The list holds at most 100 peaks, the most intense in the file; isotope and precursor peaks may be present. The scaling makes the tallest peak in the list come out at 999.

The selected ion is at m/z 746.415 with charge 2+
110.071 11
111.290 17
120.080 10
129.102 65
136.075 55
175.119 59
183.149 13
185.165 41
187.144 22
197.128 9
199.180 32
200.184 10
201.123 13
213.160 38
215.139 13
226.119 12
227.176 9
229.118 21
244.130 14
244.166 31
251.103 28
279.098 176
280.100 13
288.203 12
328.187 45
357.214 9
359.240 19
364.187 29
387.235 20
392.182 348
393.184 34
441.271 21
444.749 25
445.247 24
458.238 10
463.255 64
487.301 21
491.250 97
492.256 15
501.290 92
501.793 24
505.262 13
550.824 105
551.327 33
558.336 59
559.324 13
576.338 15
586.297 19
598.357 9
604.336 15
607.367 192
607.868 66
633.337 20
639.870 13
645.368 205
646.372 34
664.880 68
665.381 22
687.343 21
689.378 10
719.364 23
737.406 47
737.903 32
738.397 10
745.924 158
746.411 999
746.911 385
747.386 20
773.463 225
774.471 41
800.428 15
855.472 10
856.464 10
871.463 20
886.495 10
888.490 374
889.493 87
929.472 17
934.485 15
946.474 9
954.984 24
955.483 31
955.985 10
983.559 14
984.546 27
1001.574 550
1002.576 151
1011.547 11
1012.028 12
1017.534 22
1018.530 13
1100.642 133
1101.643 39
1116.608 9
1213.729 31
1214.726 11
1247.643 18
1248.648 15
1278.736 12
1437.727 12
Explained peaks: 175.119 is y1, 288.203 is y2, 359.240 is y3, 487.301 is y4, 558.336 is y5, 645.368 is y6, 773.463 is y7, 387.235 is y7 2+, 888.490 is y8, 444.749 is y8 2+, 1001.574 is y9, 501.290 is y9 2+, 1100.642 is y10, 550.824 is y10 2+, 1213.729 is y11, 607.367 is y11 2+, 664.880 is y12 2+, 279.098 is b2, 392.182 is b3, 491.250 is b4, 604.336 is b5, 719.364 is b6, 934.485 is b8, 871.463 is y8-NH3, 983.559 is y9-H2O, 984.546 is y9-NH3, 598.357 is y11-H2O 2+, 251.103 is a2, 364.187 is a3, 463.255 is a4, 576.338 is a5, 737.406 is p-H2O 2+, 746.411 is p 2+, 185.165 is internal LV-CO, 201.123 is internal DL-CO, 213.160 is internal LV, 229.118 is internal DL, 244.130 is internal DK, 328.187 is internal DLV, 357.214 is internal LDK, 441.271 is internal DLVL, 136.075 is imm. Y, 280.100 is b2 isotope, 393.184 is b3 isotope, 445.247 is y8 2+ isotope, 492.256 is b4 isotope, 501.793 is y9 2+ isotope, 551.327 is y10 2+ isotope, 607.868 is y11 2+ isotope, 646.372 is y6 isotope, 665.381 is y12 2+ isotope, 737.903 is p-H2O 2+ isotope, 746.911 is p 2+ isotope, 774.471 is y7 isotope, 889.493 is y8 isotope, 1002.576 is y9 isotope, 1101.643 is y10 isotope, 1214.726 is y11 isotope
Assignment: YDLVLDKSAQALR [almost certain]
PTMs: none | Formula: C66H110N18O21 | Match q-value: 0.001 | From protein: Outer membrane chaperone Skp (OmpH) (Amuc_0405, B2UND1) | Measured neutral mass: 1490.815 Da | Order not fixed by the main ion series: none

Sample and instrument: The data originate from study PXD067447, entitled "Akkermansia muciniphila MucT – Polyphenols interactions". Source organism: Akkermansia muciniphila ATCC BAA-835. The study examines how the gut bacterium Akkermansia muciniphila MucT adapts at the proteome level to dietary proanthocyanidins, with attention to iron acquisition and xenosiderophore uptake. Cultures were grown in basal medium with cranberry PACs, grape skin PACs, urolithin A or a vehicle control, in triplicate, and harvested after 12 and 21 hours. Sample details: strain: MucT (ATCC BAA-835); material: cells; medium: basal medium; treatment: vehicle control; time: 21 h. Peptides were produced with trypsin as the protease. Tandem mass spectra were obtained on Orbitrap Exploris 480 by means of HCD fragmentation.